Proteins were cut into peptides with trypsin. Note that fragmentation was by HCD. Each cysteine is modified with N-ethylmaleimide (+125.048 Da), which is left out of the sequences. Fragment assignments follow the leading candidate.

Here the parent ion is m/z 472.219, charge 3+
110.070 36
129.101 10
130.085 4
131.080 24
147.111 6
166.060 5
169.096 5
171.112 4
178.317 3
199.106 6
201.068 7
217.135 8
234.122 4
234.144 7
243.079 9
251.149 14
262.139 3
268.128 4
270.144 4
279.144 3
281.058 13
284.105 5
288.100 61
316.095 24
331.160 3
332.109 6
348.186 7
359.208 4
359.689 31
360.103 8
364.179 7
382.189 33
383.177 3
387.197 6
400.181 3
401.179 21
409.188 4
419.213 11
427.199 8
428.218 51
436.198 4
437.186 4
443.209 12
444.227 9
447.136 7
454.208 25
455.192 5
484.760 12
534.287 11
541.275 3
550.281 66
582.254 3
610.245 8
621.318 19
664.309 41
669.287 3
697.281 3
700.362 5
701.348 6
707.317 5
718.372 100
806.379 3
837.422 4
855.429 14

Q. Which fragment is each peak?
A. 147.111 y(1) +K; 234.144 y(2) +S; 348.186 y(3) +N; 534.287 y(5) +SV; 621.318 y(6) +S; 718.372 y(7) +P; 359.689 y(7)(2+); 855.429 y(8) +H; 428.218 y(8)(2+); 484.760 y(9)(2+) +I; 550.281 y(10)(2+) +M; 664.309 y(11)(2+) +C; 443.209 y(11)(3+); 316.095 b(2) +SC; 447.136 b(3) +M; 697.281 b(5) +IH; 129.101 y(1)-H2O; 130.085 y(1)-NH3; 331.160 y(3)-NH3; 700.362 y(7)-H2O; 701.348 y(7)-NH3; 837.422 y(8)-H2O; 419.213 y(8)-H2O(2+); 541.275 y(10)-H2O(2+); 582.254 b(10)-H2O(2+); 288.100 a(2); 669.287 a(5); 251.149 int IH; 332.109 int CM-CO; 360.103 int CM; 382.189 int MIH; 610.245 int CMIH; 110.070 immonium H

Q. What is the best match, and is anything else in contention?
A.
#1 SCMIHPSSVNSK - secure